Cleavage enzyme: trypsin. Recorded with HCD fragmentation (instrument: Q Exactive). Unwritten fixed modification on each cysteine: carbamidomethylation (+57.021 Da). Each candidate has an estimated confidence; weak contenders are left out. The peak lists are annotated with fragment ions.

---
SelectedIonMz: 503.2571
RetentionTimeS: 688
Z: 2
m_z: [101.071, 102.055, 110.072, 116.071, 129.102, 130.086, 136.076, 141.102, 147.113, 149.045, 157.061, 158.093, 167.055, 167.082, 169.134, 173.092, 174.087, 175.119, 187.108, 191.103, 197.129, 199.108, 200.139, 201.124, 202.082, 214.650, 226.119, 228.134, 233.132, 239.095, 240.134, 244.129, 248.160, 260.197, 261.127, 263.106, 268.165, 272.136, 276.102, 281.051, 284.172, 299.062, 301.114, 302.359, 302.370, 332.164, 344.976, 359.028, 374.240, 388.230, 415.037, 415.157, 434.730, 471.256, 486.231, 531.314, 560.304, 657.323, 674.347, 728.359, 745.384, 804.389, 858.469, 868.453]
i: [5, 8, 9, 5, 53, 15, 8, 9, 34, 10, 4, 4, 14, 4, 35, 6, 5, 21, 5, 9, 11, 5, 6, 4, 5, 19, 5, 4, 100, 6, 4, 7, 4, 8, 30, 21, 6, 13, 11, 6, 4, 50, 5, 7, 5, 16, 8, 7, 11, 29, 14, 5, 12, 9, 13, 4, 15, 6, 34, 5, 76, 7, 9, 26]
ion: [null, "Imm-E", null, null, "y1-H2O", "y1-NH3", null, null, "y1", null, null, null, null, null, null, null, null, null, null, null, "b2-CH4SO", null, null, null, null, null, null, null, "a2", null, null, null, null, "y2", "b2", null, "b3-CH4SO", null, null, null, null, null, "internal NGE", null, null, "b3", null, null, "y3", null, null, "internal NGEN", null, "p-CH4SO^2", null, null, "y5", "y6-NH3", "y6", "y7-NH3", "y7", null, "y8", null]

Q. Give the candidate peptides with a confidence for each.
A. M(+15.99)LANGENIK - high, 99%

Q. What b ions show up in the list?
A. b2 and b3.

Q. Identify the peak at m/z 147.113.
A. What appears at m/z 147.113 is y1, namely the last residue (K), charge 1+.

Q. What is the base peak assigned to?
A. m/z 233.132, ion a2, the first 2 residues (ML), charge 1+, minus CO.